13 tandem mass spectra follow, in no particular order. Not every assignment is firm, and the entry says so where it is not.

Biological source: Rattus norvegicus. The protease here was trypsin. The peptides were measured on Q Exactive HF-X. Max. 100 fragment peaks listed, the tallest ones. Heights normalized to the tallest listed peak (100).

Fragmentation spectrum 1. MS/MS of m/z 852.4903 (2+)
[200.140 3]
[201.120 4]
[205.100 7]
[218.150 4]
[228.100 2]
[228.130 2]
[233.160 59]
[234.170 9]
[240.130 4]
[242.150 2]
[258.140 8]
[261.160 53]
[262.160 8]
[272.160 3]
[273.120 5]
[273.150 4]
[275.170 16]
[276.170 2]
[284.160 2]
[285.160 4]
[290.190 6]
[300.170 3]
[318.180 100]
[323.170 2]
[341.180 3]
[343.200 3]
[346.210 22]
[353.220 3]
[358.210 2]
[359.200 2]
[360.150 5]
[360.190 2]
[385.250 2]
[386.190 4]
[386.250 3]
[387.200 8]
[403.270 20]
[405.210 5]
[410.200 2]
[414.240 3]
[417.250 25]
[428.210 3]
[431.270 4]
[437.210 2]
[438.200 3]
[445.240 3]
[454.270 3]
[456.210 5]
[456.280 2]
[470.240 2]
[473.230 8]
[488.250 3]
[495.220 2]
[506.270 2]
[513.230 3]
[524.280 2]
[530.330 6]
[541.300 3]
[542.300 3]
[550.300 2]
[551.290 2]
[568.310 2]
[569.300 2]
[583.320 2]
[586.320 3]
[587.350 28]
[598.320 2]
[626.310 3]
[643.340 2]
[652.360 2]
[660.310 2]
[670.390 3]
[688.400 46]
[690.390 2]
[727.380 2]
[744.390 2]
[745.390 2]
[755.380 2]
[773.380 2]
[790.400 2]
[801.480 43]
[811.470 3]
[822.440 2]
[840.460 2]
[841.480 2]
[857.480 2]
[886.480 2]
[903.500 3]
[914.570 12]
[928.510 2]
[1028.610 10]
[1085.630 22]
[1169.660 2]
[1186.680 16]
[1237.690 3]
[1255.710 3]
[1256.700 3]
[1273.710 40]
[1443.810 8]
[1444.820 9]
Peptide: LFGISTGNIITGLAAGAK - 99%
Modifications: none
Precursor mass error: +2.5 ppm
Matched intensity: 70%
Cleavages seen: 15 of 17
Taxon: Rattus norvegicus
Residues whose order the peaks leave open: L1-F2, A17-K18
Interpreted peaks: 318.180: b3+, 261.160: b2+, 688.400: y8+, 801.480: y9+, 1273.710: y14+, 587.350: y7+, 417.250: y5+, 346.210: y4+, 1085.630: y12+, 403.270: a4+, 275.170: y3+, 1186.680: y13+, 914.570: y10+, 1028.610: y11+, 1444.820: y16+ isotope, 1443.810: y16+, 258.140: y3-NH3+, 530.330: y6+, 290.190: a3+, 405.210: internal FGIS, 360.150: internal STGN, 273.120: internal TGN, 201.120: y2-NH3+, 218.150: y2+, 431.270: b4+, 1256.700: y14-NH3+, 670.390: y8-H2O+, 272.160: internal ITG, 343.200: internal TGLA, 1255.710: y14-H2O+, 903.500: b9+, 300.170: b3-H2O+, 200.140: y2-H2O+, 773.380: b8-NH3+, 790.400: b8+, 886.480: b9-NH3+, 242.150: internal GLA, 1169.660: y13-NH3+

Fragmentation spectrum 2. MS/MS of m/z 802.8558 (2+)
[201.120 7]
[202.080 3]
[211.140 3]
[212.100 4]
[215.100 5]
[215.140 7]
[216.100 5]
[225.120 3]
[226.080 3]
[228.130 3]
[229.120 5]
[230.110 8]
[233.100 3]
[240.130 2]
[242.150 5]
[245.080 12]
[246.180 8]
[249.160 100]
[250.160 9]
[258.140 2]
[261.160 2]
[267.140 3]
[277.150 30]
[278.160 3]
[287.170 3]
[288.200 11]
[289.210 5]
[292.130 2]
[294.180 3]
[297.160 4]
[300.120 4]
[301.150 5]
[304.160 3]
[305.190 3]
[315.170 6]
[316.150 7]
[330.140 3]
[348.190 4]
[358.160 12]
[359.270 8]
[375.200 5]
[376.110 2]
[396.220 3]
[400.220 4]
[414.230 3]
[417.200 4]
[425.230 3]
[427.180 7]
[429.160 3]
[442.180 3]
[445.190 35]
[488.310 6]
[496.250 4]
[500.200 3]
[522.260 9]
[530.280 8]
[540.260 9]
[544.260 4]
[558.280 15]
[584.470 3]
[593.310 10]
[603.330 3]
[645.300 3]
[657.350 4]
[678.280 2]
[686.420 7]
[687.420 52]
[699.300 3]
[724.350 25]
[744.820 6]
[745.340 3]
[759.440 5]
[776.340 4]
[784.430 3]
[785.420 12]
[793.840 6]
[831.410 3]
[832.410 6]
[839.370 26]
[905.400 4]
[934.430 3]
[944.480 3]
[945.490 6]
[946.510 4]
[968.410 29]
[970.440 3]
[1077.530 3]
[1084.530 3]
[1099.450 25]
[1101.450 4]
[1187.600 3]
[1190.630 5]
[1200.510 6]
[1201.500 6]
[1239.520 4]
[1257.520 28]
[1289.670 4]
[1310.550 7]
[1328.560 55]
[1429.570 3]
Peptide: YIAGTMEDMAFAER - 99%
Modifications: none
Precursor mass error: -2.5 ppm
Matched intensity: 45%
Cleavages seen: 11 of 13
Residues whose order the peaks leave open: Y1-I2, E13-R14
Interpreted peaks: 249.160: a2+, 1328.560: y12+, 277.150: b2+, 968.410: y8+, 1257.520: y11+, 839.370: y7+, 724.350: y6+, 1099.450: y9+, 593.310: y5+, 522.260: y4+, 1310.550: y12-H2O+, 1200.510: y10+, 793.840: precursor-H2O++, 375.200: y3+, 242.150: internal IAG, 1239.520: y11-H2O+, 348.190: b3+, 304.160: y2+

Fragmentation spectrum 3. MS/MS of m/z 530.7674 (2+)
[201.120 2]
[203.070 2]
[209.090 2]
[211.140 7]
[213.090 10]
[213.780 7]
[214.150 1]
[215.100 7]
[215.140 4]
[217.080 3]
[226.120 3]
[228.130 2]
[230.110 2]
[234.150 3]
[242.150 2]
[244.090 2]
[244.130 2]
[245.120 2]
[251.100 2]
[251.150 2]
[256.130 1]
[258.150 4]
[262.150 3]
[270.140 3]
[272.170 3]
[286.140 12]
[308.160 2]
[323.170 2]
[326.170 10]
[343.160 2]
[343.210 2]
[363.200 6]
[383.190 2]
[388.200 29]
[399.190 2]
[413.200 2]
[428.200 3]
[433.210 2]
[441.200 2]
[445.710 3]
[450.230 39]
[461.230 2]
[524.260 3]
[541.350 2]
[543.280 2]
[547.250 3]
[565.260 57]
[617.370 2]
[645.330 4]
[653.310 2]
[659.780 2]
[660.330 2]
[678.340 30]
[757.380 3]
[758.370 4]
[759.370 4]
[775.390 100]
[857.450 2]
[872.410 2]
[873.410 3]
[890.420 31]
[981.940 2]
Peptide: AVDPLDSTSR - 99%
Modifications: none
Precursor mass error: +0.6 ppm
Matched intensity: 78%
Cleavages seen: 7 of 9
Residues whose order the peaks leave open: A1-V2, S9-R10
Interpreted peaks: 775.390: y7+, 565.260: y5+, 450.230: y4+, 890.420: y8+, 678.340: y6+, 388.200: y7++, 286.140: b3+, 326.170: internal DPL, 215.100: internal VD, 363.200: y3+, 258.150: a3+, 758.370: y7-NH3+, 757.380: y7-H2O+, 445.710: y8++, 547.250: y5-H2O+, 873.410: y8-NH3+, 262.150: y2+, 441.200: internal DPLD, 872.410: y8-H2O+, 245.120: y2-NH3+, 433.210: y4-NH3+, 660.330: y6-H2O+, 413.200: internal PLDS, 383.190: b4+

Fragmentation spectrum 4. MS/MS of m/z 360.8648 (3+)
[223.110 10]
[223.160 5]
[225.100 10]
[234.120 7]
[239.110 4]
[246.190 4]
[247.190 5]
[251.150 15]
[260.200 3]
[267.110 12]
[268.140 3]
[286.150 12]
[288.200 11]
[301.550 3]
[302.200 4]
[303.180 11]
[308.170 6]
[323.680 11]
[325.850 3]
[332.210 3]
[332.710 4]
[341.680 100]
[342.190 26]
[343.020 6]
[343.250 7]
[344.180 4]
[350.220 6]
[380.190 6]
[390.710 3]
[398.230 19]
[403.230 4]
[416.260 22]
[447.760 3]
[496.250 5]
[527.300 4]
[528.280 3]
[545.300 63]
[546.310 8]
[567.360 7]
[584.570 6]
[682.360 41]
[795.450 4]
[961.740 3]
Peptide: DAVLHEIQR - 75% or DAVIHEIQR - 20%
Interpreted peaks for the first candidate: 341.680: y5++, 545.300: y4+, 682.360: y5+, 416.260: y3+, 398.230: y6++, 251.150: internal LH, 267.110: internal HE, 286.150: y2-NH3+, 303.180: y2+, 380.190: internal LHE, 350.220: internal VLH, 795.450: y6+, 527.300: y4-H2O+, 447.760: y7++, 528.280: y4-NH3+

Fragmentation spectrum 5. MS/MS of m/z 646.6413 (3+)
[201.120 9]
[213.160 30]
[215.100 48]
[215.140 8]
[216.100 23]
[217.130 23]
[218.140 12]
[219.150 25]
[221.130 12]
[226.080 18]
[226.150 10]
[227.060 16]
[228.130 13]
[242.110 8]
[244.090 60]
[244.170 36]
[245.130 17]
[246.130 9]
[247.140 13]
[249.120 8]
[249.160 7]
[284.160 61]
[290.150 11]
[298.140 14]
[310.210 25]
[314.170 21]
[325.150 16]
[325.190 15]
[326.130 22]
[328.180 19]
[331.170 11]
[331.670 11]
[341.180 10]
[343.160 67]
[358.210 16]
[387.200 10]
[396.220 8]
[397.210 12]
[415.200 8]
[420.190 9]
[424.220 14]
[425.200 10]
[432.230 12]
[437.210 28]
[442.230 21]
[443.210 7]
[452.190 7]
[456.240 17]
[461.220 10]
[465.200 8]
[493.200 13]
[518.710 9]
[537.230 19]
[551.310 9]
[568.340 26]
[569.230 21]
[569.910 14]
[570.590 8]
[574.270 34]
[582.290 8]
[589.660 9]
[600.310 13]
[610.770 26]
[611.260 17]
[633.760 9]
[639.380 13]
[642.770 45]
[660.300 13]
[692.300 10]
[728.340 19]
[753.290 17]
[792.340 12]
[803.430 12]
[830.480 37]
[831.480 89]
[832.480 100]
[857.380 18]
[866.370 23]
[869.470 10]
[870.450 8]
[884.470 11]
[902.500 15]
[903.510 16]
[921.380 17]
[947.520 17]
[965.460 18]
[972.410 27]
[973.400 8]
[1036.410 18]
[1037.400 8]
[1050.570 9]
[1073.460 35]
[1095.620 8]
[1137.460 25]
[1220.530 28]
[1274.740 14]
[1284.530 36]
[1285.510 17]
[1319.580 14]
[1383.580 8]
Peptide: LVQDVVFTDEM[Oxidation]AHFDR - 99%
Modifications: oxidation on M11
Precursor mass error: +1.6 ppm
Matched intensity: 30%
Cleavages seen: 11 of 15
Residues whose order the peaks leave open: L1-V2, Q3-D4, M11-A12, D15-R16
Interpreted peaks: 642.770: y10++, 1284.530: y10+, 1073.460: y9-CH4SO+, 574.270: y4+, 213.160: b2+, 1220.530: y10-CH4SO+, 437.210: y3+, 972.410: y8-CH4SO+, 610.770: y10-CH4SO++, 1137.460: y9+, 569.230: y9++, 728.340: y6-CH4SO+, 537.230: y9-CH4SO++, 857.380: y7-CH4SO+, 1036.410: y8+, 921.380: y7+, 456.240: b4+, 903.510: b8+ isotope, 902.500: b8+, 660.300: y11-CH4SO++, 792.340: y6+, 884.470: b8-H2O+, 290.150: y2+, 692.300: y11++, 518.710: y8++, 420.190: y3-NH3+, 633.760: y10-H2O++, 1383.580: y11+, 452.190: y7-H2O++

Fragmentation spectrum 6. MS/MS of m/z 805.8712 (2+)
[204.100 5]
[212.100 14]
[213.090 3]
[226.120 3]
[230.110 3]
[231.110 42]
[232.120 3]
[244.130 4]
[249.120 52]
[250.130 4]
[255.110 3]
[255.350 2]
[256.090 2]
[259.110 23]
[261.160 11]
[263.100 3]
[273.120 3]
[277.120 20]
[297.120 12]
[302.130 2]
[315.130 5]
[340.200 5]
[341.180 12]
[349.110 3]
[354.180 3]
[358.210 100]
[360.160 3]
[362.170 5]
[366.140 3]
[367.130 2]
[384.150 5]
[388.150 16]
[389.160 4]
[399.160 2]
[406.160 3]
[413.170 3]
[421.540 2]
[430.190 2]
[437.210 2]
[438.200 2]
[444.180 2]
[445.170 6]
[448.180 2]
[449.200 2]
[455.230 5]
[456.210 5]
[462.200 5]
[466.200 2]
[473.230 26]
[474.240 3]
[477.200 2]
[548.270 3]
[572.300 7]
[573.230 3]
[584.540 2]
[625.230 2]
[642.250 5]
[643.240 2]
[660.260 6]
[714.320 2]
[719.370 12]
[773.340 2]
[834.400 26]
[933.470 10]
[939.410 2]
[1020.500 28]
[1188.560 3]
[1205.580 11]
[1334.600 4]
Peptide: EFEGQSVDFVDPNK - 99%
Modifications: none
Precursor mass error: +1.1 ppm
Matched intensity: 74%
Cleavages seen: 10 of 13
Taxon: Rattus norvegicus
Residues whose order the peaks leave open: E1-F2, G4-Q5, N13-K14
Interpreted peaks: 358.210: y3+, 249.120: a2+, 1020.500: y9+, 473.230: y4+, 834.400: y7+, 259.110: b2-H2O+, 277.120: b2+, 388.150: b3-H2O+, 297.120: internal EGQ-H2O, 341.180: y3-NH3+, 719.370: y6+, 1205.580: y11+, 261.160: y2+, 933.470: y8+, 572.300: y5+, 445.170: b4-H2O+, 660.260: b6-H2O+, 462.200: internal FEGQ, 456.210: y4-NH3+, 340.200: y3-H2O+, 455.230: y4-H2O+, 362.170: internal VDF, 315.130: internal EGQ, 244.130: y2-NH3+, 1334.600: y12+, 406.160: b3+, 1188.560: y11-NH3+, 273.120: internal GQS, 255.110: internal GQS-H2O, 573.230: b5-H2O+, 477.200: internal DFVD, 449.200: internal SVDF, 430.190: internal QSVD

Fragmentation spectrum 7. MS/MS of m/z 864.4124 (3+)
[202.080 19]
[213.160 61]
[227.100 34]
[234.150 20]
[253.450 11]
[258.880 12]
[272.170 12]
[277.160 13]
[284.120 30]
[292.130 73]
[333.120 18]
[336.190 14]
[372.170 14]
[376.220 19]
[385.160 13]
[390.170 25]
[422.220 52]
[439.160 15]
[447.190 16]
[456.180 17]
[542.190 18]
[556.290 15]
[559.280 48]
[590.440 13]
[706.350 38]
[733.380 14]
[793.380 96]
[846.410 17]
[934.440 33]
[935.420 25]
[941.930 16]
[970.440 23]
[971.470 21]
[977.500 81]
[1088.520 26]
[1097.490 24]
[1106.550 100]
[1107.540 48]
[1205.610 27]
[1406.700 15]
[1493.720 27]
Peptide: VLYQM[Oxidation]GPEYSSNVELASFHSTSK as its M+1 isotope - 99%
Modifications: oxidation on M5
Matched intensity: 73%
Cleavages seen: 14 of 22
Residues whose order the peaks leave open: V1-L2, Q4-M5, P7-E8, S11-N12, L15-A16, S20-K23
Interpreted peaks: 1106.550: y10+, 793.380: y7+, 977.500: y9+, 292.130: internal YQ, 213.160: b2+, 422.220: y4+, 559.280: y5+, 706.350: y6+, 227.100: internal PE, 934.440: b8+, 284.120: internal GPE, 1205.610: y11+, 1493.720: y14+, 1088.520: y10-H2O+, 1097.490: b9+, 970.440: y18++, 376.220: b3+, 202.080: internal SN, 333.120: internal QM[Oxidation]G, 846.410: y8-H2O+, 941.930: y17++, 1406.700: y13+, 439.160: internal YQM[Oxidation]

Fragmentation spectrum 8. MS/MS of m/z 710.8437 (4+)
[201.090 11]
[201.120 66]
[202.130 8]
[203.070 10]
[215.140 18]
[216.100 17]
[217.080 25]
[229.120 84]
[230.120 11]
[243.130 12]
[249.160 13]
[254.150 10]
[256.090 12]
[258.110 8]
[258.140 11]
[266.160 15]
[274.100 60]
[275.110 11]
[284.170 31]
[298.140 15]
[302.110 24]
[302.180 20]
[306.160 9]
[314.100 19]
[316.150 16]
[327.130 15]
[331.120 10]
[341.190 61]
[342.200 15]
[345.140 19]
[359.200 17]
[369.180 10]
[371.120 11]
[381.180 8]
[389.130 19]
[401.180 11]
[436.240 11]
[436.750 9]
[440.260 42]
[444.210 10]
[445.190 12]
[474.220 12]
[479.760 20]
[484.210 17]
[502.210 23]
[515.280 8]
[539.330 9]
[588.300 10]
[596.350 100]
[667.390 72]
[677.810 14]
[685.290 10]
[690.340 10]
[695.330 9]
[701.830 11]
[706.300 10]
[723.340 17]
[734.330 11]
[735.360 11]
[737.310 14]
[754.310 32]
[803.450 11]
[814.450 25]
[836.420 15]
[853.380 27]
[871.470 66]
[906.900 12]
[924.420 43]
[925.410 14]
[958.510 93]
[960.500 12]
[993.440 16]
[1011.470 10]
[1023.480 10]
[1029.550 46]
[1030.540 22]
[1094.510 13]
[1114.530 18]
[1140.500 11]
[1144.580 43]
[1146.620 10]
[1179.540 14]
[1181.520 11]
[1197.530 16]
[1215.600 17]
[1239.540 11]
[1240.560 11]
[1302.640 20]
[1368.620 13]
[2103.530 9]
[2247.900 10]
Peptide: IDSEGISQN[Deamidated]HTGQVASADASGFAGVVGHK - 80% or IDSEGISQNHTGQ[Deamidated]VASADASGFAGVVGHK - 5% or IDSEGISQ[Deamidated]NHTGQVASADASGFAGVVGHK - 5%
Taxon: Rattus norvegicus
Interpreted peaks for the first candidate: 596.350: y6+, 958.510: y10+, 229.120: b2+, 667.390: y7+, 871.470: y9+, 201.120: a2+, 341.190: y3+, 1029.550: y11+, 1144.580: y12+, 440.260: y4+, 284.170: y2+, 814.450: y8+, 217.080: internal SE, 502.210: b5+, 479.760: y10++, 1302.640: y14+, 389.130: internal DSEG, 345.140: internal ASAD, 1215.600: y13+, 484.210: b5-H2O+, 316.150: b3+, 298.140: b3-H2O+, 266.160: y2-H2O+, 1368.620: b13+, 445.190: b4+, 474.220: a5+, 436.240: y9++, 734.330: b14++, 1240.560: b12+, 444.210: internal ISQN[Deamidated], 539.330: y5+, 515.280: y11++, 258.110: internal ADA

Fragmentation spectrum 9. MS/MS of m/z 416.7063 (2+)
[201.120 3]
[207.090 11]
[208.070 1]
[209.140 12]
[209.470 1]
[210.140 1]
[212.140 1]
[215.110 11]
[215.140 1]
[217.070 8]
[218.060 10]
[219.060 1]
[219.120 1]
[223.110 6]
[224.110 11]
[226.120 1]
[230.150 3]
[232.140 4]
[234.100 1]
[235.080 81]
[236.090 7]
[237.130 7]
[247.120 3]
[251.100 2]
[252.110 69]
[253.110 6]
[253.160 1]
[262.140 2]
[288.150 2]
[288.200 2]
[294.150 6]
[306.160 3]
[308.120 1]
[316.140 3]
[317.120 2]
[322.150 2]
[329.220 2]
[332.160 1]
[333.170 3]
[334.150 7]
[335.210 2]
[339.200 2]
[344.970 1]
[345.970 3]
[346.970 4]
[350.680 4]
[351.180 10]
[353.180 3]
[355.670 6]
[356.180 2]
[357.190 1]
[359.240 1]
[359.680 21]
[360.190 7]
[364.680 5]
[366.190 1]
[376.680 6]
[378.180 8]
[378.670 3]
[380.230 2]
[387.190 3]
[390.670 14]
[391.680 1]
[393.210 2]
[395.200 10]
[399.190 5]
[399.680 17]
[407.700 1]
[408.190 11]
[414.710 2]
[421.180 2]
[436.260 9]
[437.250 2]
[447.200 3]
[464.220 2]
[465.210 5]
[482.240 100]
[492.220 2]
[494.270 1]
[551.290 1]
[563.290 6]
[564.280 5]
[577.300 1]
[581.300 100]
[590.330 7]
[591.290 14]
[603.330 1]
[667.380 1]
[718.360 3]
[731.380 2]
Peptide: NHVSYGR - 98%
Modifications: none
Precursor mass error: -0.8 ppm
Matched intensity: 66%
Cleavages seen: 5 of 6
Taxon: Rattus norvegicus
Residues whose order the peaks leave open: G6-R7
Interpreted peaks: 482.240: y4+, 581.300: y5+, 235.080: b2-NH3+, 252.110: b2+, 359.680: y6++, 408.190: precursor-NH3++, 224.110: a2+, 215.110: y2-NH3+, 351.180: b3+, 395.200: y3+, 378.180: y3-NH3+, 334.150: b3-NH3+, 563.290: y5-H2O+, 564.280: y5-NH3+, 465.210: y4-NH3+, 232.140: y2+, 350.680: y6-H2O++, 333.170: b3-H2O+, 718.360: y6+, 464.220: y4-H2O+, 251.100: internal SY, 421.180: b4-NH3+, 407.700: precursor-H2O++, 234.100: b2-H2O+

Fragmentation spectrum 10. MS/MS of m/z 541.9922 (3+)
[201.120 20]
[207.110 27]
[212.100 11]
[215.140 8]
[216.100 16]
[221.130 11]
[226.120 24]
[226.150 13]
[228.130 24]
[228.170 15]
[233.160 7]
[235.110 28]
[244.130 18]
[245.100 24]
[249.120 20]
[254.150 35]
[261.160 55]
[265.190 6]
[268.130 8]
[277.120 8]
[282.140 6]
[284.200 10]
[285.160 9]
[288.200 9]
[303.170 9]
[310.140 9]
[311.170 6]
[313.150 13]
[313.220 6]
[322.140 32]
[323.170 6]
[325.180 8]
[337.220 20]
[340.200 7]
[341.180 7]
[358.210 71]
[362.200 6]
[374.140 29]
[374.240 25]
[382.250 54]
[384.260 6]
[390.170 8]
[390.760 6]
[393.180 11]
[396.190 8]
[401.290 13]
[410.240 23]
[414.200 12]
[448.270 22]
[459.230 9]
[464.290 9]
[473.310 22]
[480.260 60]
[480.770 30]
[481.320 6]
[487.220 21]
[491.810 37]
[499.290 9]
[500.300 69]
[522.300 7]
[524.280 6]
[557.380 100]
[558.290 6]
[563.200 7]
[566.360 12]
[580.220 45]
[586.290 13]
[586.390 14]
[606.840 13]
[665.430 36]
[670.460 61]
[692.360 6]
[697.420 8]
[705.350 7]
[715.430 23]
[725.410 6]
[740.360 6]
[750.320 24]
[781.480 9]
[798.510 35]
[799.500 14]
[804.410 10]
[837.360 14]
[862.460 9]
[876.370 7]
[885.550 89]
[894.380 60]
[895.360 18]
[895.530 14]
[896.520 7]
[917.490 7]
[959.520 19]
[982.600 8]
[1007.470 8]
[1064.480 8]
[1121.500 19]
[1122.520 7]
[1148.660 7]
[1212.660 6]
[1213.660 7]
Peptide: AIVKPGVPM[Oxidation]EIVLNK - 90%
Modifications: oxidation on M9
Precursor mass error: +7.3 ppm
Matched intensity: 18%
Cleavages seen: 10 of 14
Taxon: Rattus norvegicus
Residues whose order the peaks leave open: A1-V3, P5-G6, N14-K15
Interpreted peaks: 480.260: y8++, 261.160: y2+, 665.430: b7+, 374.240: y3+, 715.430: y6+, 473.310: y4+, 959.520: y8+, 244.130: y2-NH3+, 586.390: y5+, 606.840: y11++, 566.360: b6+, 284.200: b3+, 862.460: y7+, 697.420: y6-H2O+, 1213.660: y11+ isotope, 1148.660: y11-CH4SO+, 1212.660: y11+

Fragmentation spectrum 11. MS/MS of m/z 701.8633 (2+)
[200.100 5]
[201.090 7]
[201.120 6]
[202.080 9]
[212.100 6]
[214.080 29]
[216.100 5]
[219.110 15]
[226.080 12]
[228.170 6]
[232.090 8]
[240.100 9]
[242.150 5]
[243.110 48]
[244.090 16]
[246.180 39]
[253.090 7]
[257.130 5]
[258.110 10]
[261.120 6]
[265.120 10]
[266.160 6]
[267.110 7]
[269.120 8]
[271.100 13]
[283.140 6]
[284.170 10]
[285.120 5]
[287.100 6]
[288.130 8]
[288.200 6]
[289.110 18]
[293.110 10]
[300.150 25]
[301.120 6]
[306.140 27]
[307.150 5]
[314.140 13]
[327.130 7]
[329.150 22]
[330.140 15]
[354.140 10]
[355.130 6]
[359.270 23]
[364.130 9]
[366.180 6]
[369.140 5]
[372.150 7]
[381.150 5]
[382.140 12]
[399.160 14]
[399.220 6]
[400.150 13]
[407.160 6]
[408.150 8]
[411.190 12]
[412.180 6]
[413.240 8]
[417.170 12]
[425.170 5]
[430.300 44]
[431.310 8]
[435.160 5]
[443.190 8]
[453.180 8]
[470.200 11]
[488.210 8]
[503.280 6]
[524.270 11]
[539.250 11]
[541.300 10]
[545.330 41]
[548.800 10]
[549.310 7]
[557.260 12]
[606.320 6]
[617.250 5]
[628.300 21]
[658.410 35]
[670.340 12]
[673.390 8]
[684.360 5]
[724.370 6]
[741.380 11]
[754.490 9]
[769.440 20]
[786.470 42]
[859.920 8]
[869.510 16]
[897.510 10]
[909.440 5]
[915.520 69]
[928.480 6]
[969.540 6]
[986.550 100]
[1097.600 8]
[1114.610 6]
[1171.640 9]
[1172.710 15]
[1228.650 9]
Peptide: SSGGQAEQLDALVK - 99%
Modifications: none
Precursor mass error: +1.5 ppm
Matched intensity: 55%
Cleavages seen: 11 of 13
Taxon: Rattus norvegicus
Residues whose order the peaks leave open: V13-K14
Interpreted peaks: 986.550: y9+, 915.520: y8+, 243.110: internal GGQ, 430.300: y4+, 786.470: y7+, 545.330: y5+, 246.180: y2+, 658.410: y6+, 214.080: b3-H2O+, 359.270: y3+, 769.440: y7-NH3+, 289.110: b4+, 330.140: internal SGGQ, 399.160: b5-H2O+, 271.100: b4-H2O+, 400.150: b5-NH3+, 417.170: b5+, 470.200: b6-H2O+, 897.510: y8-H2O+, 548.800: y10-H2O++, 258.110: internal EQ, 1171.640: y11+, 1228.650: y12+, 202.080: internal SGG, 413.240: internal LDAL, 488.210: b6+, 1097.600: y10-NH3+, 232.090: b3+, 261.120: a4+, 606.320: y12-NH3++, 969.540: y9-NH3+, 399.220: internal DALV, 1114.610: y10+, 228.170: y2-H2O+, 617.250: b7+, 242.150: internal QL

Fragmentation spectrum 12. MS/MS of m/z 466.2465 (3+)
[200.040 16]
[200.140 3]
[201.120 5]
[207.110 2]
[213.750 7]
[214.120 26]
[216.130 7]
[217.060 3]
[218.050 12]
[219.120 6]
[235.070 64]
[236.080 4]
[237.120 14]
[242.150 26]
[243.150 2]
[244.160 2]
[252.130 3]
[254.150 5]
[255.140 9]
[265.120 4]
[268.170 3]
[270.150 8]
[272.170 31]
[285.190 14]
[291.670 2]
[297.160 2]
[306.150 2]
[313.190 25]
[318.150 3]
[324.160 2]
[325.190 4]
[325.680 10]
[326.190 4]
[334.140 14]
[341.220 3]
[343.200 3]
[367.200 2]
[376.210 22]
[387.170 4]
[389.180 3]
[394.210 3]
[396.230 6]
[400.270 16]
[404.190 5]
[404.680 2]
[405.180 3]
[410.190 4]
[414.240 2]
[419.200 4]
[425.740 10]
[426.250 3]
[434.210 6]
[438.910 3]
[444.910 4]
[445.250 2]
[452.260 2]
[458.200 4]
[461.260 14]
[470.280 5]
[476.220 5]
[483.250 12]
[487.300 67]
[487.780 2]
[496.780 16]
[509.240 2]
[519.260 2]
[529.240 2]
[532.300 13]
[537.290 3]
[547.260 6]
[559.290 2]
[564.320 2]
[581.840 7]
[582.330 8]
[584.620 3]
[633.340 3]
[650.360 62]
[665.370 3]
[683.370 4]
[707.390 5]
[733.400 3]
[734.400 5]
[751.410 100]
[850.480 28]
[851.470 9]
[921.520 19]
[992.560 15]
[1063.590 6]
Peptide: SM[Oxidation]VAAAVTYSKPR - 99%
Modifications: oxidation on M2
Precursor mass error: -0.3 ppm
Matched intensity: 73%
Cleavages seen: 10 of 12
Residues whose order the peaks leave open: S1-M2, P12-R13
Interpreted peaks: 751.410: y6+, 487.300: y4+, 235.070: b2+, 650.360: y5+, 272.170: y2+, 850.480: y7+, 242.150: internal VAA, 214.120: internal AAA, 313.190: internal SKP, 376.210: y6++, 921.520: y8+, 496.780: y9++, 400.270: y3+, 992.560: y9+, 334.140: b3+, 461.260: y8++, 532.300: y10++, 325.680: y5++, 425.740: y7++, 581.840: y11++, 547.260: b6+, 1063.590: y10+, 476.220: b5+, 470.280: y4-NH3+, 458.200: b5-H2O+, 683.370: b8-CH4SO+, 265.120: internal TY, 387.170: b4-H2O+, 733.400: y6-H2O+, 405.180: b4+, 343.200: internal AAVT, 318.150: internal M[Oxidation]VA, 217.060: b2-H2O+, 633.340: y5-NH3+, 452.260: y8-H2O++, 306.150: a3+, 529.240: b6-H2O+, 519.260: a6+, 487.780: y9-H2O++, 367.200: y6-H2O++

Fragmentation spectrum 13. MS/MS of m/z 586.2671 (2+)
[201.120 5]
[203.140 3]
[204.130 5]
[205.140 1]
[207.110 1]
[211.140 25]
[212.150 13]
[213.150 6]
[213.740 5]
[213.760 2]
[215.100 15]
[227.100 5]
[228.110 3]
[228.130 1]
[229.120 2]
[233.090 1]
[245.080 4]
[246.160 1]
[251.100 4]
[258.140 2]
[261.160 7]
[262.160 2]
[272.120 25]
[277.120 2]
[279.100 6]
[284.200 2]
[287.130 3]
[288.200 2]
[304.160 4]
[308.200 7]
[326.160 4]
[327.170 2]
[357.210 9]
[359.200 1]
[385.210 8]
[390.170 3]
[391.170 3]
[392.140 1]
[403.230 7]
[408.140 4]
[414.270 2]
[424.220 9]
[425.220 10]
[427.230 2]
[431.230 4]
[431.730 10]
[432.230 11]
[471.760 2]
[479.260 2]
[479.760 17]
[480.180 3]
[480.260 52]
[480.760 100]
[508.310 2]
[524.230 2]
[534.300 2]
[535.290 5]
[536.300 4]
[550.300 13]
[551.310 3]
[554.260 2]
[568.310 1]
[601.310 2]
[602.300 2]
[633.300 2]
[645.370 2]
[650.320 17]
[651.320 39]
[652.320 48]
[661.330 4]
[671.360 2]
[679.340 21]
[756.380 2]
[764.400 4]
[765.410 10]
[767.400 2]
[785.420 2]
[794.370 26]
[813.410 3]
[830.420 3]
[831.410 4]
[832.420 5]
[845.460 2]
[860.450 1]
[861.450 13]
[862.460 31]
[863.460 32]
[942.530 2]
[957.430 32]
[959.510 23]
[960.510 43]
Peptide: DVYDEFVER - 90%
Modifications: none
Precursor mass error: +0.3 ppm
Matched intensity: 15%
Cleavages seen: 6 of 8
Taxon: Rattus norvegicus
Residues whose order the peaks leave open: D1-V2, E8-R9
Interpreted peaks: 957.430: y7+, 794.370: y6+, 679.340: y5+, 215.100: b2+, 550.300: y4+, 403.230: y3+, 304.160: y2+, 661.330: y5-H2O+, 287.130: y2-NH3+